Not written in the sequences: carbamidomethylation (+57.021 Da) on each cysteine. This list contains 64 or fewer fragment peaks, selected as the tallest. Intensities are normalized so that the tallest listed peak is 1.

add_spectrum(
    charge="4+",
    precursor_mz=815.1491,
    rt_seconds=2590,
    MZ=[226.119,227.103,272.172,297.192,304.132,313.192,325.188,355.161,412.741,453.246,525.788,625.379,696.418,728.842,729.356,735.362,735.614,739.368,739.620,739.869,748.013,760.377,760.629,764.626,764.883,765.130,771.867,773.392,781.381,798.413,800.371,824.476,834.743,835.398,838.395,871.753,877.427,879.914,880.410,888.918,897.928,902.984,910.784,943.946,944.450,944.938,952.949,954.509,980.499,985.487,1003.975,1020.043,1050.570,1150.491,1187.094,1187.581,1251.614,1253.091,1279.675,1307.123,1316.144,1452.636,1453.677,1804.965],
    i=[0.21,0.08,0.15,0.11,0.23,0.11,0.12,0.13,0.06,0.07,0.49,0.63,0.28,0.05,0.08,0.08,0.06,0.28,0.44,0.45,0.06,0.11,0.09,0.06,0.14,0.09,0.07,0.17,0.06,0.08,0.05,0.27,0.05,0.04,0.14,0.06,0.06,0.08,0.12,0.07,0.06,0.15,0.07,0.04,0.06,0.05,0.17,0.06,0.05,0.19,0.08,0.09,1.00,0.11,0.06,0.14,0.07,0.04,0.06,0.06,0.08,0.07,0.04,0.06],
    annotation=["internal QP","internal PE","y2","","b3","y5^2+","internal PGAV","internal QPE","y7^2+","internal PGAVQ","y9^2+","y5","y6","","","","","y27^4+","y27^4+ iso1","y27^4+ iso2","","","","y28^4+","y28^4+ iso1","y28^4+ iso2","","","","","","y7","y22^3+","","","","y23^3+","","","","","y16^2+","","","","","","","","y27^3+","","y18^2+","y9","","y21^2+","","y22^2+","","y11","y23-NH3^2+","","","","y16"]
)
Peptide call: MATPGAVQESCSPHPLTVDTQPEQAPQKPR (strong, 90%)
PTMs: only the fixed ones; Chemical formula: C137H221N41O47S2; Precursor error: +2.1 ppm; Protein's organism: Homo sapiens

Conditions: Sampled organism(s): Homo sapiens. Recorded for this sample: strain: U2OS; treatment: hydroxyurea; time: 2 h; extract: His10-SUMO-2 conjugate purification (denaturing). The enzyme used for digestion was trypsin. The method of fragmentation was HCD.